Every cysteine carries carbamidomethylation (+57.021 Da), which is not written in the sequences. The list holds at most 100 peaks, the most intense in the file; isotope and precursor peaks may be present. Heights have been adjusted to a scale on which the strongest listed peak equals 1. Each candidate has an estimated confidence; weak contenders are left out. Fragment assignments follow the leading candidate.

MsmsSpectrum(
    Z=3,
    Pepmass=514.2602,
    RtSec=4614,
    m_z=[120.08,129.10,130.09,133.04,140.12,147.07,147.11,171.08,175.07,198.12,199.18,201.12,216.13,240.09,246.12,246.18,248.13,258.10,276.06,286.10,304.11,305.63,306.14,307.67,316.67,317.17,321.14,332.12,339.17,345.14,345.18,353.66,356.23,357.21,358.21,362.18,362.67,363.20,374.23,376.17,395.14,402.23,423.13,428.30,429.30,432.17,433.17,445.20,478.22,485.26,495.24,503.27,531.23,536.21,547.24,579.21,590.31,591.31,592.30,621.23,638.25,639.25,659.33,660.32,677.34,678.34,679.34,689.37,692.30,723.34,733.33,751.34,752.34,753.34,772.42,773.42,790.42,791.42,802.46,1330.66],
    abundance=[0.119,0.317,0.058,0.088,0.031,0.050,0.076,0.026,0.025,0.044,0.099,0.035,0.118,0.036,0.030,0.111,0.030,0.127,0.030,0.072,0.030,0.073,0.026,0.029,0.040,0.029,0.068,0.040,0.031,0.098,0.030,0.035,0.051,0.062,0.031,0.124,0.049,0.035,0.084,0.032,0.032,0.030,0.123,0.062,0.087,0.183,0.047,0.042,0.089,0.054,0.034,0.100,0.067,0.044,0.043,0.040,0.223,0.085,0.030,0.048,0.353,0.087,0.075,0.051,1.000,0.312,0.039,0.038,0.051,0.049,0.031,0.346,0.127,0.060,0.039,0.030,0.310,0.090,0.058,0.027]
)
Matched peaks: 120.08 -> F immonium, 129.10 -> y1-H2O, 130.09 -> y1-NH3, 133.04 -> C(cam) immonium, 147.07 -> int(SS-CO), 147.11 -> y1, 175.07 -> int(SS), 198.12 -> b2-H2O, 201.12 -> int(LS), 216.13 -> b2, 240.09 -> int(EQ-H2O), 246.18 -> y2, 258.10 -> int(EQ), 276.06 -> int(DC), 286.10 -> int(SSE-H2O), 304.11 -> int(SSE), 345.14 -> int(SEQ), 356.23 -> y3-H2O, 357.21 -> y3-NH3, 363.20 -> b3, 374.23 -> y3, 423.13 -> int(FDC), 432.17 -> int(SSEQ), 433.17 -> int(SSEQ) M+1, 478.22 -> b4, 485.26 -> y4-H2O, 503.27 -> y4, 536.21 -> int(FDCL), 590.31 -> y5, 591.31 -> y5 M+1, 621.23 -> b5-NH3, 638.25 -> b5, 639.25 -> b5 M+1, 659.33 -> y6-H2O, 677.34 -> y6, 678.34 -> y6 M+1, 679.34 -> y6 M+2, 723.34 -> a6, 733.33 -> b6-H2O, 751.34 -> b6, 752.34 -> b6 M+1, 753.34 -> b6 M+2, 772.42 -> y7-H2O, 773.42 -> y7-H2O M+1, 790.42 -> y7, 791.42 -> y7 M+1
Leading candidate: SKFDCLLSSEQVK
Estimated confidence: firm
Close rivals: -
Chemical formula: C66H109N17O23S
Theoretical neutral mass: 1539.7603 Da
Mass error: -1.0 ppm
Explained intensity: 78%
Bonds covered: 11 of 12
Observed mass: 1539.759 Da

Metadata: Experimental condition: organism: Nicotiana benthamiana. Cleavage enzyme: trypsin. Spectra were recorded on Orbitrap Exploris 480 using HCD fragmentation.